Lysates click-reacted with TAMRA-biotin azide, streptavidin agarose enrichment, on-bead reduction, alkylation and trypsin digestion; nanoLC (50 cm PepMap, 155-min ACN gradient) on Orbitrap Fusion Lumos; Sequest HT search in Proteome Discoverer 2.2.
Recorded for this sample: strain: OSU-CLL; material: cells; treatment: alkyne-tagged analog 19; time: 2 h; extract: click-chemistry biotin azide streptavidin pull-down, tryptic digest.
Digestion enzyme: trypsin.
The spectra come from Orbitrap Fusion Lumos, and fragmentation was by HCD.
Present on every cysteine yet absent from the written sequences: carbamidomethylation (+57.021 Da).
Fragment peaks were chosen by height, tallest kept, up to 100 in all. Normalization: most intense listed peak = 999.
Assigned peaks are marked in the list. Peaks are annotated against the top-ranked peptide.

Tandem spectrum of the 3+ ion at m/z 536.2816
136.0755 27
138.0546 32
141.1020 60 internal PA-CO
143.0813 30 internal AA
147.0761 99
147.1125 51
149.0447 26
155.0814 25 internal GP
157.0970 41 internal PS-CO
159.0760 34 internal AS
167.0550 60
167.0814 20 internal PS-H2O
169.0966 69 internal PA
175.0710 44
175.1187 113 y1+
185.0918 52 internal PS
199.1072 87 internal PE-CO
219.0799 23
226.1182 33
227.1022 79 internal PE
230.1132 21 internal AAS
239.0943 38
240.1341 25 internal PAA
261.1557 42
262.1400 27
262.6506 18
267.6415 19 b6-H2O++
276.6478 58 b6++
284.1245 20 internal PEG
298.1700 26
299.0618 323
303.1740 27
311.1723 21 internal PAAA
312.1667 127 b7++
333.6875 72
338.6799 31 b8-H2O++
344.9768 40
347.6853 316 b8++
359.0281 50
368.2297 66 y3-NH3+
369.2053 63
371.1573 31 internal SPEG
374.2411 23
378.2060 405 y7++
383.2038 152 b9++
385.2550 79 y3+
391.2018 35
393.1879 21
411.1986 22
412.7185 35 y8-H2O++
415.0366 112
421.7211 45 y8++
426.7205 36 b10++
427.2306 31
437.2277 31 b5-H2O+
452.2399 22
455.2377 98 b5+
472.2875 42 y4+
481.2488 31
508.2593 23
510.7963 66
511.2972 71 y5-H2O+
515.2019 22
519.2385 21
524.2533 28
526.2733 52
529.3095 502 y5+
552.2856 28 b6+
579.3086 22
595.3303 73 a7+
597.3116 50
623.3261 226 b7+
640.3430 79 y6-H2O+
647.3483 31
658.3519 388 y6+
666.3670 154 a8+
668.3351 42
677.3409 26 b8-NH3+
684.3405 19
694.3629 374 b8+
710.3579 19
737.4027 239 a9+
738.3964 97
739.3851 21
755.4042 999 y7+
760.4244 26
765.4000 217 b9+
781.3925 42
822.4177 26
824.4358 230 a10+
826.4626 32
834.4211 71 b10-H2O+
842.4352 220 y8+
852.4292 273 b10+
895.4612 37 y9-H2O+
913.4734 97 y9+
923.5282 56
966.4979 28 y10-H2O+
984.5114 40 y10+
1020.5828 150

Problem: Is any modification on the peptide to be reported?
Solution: Nope.

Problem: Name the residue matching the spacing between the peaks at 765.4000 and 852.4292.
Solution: The gap equals 87.0292 and corresponds to serine (S), which has a residue mass of 87.0320.

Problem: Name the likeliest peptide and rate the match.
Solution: GRGPSPAAASPEGSPLR
Conf.: very strong
Alternatives: none close

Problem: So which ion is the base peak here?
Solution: The annotation at m/z 755.4042 is y7+, which stands for the last 7 residues (PEGSPLR), charge 1+.

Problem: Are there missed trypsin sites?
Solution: Yes, 1: after R2.

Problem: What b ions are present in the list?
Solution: b5, b6, b7, b8, b9 and b10.